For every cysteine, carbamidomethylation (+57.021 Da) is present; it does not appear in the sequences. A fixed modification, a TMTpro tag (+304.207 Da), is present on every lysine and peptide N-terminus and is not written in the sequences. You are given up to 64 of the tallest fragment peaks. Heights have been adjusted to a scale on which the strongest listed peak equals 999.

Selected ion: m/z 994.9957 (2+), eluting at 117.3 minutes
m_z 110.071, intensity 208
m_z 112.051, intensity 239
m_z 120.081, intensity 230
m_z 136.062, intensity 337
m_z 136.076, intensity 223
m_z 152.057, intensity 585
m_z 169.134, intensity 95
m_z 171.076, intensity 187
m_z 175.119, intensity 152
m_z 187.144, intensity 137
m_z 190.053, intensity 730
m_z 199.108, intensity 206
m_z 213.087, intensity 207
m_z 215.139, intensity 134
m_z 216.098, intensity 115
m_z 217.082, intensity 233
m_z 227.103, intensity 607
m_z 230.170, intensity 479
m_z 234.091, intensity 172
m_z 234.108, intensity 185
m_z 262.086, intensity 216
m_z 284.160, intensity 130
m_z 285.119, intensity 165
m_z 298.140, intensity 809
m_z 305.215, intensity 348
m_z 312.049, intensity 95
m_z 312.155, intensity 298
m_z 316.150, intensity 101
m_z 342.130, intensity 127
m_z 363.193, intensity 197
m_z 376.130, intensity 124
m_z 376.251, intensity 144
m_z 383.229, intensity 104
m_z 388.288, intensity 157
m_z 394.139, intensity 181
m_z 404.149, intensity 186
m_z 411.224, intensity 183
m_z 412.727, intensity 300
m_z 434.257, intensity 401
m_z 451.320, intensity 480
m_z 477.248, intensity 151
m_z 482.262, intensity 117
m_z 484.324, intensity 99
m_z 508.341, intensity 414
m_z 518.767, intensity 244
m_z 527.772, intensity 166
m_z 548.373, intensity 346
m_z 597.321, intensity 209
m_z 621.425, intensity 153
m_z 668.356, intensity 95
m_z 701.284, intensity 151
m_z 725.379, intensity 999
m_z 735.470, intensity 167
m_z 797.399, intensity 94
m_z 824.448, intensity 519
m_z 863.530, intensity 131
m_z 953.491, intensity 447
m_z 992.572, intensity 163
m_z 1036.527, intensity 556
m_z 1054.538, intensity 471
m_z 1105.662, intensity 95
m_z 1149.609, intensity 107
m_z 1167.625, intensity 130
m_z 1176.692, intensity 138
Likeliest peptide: EYQVETIVDTLCTN
How sure: secure
Precursor error: +1.8 ppm; Bonds covered: 9 of 13; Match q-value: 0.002; Peptide ends: one end was not made by the enzyme; Order not fixed by the main ion series: V8-L11, T13-N14
Peak identities: 234.108 -> y2, 394.139 -> y3, 434.257 -> b1, 597.321 -> b2, 725.379 -> b3, 824.448 -> b4, 953.491 -> b5, 1054.538 -> b6, 1167.625 -> b7, 216.098 -> y2-H2O, 217.082 -> y2-NH3, 376.130 -> y3-H2O, 1036.527 -> b6-H2O, 1149.609 -> b7-H2O, 298.140 -> internal VDT-H2O, 316.150 -> internal VDT, 136.076 -> immonium Y, 305.215 -> cleaved tag

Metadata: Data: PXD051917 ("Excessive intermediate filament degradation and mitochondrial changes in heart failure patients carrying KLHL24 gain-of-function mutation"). Taxonomy: Homo sapiens. The sample was digested using trypsin. Spectra from Orbitrap Exploris 480, fragmentation method HCD.